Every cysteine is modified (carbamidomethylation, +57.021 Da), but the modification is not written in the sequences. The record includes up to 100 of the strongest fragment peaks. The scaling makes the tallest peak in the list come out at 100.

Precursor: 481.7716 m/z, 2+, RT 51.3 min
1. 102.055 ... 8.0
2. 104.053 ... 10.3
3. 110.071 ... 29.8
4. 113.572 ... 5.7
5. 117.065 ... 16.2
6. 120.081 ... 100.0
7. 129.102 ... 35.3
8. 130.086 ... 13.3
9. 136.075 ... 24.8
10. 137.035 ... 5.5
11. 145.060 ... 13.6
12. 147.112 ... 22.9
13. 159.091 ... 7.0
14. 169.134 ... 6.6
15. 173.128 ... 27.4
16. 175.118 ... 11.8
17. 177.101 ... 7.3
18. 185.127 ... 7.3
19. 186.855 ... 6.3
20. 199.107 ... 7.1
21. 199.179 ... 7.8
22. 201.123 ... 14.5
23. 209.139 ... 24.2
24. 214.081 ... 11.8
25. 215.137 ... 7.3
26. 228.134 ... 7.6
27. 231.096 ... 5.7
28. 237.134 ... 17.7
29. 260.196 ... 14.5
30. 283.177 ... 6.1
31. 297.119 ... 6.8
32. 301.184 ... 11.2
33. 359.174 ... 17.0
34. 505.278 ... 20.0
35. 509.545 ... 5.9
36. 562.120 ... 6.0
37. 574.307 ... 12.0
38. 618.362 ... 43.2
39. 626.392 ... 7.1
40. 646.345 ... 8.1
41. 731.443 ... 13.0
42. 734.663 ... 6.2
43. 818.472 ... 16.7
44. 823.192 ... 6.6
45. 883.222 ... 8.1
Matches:
* GSSLLNMLK 99%
Elemental formula: C41H75N11O13S
Precursor mass error: +2.1 ppm
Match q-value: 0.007
Source protein: glutamyl aminopeptidase (LOC116299877, A0A6P8I8R5)
Measured neutral mass: 961.529 Da
Order not shown by the fragments: G1-S2, N6-M7
Matched peaks: 618.362: y5; 129.102: y1-H2O; 147.112: y1; 505.278: y4; 359.174: internal LNM; 818.472: y7; 117.065: a2; 260.196: y2; 145.060: b2; 130.086: y1-NH3; 731.443: y6; 214.081: b3-H2O; 104.053: immonium M

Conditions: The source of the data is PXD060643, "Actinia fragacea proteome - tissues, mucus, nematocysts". The sample was obtained from Actinia fragacea. enzyme=trypsin. The instrument was Q Exactive HF.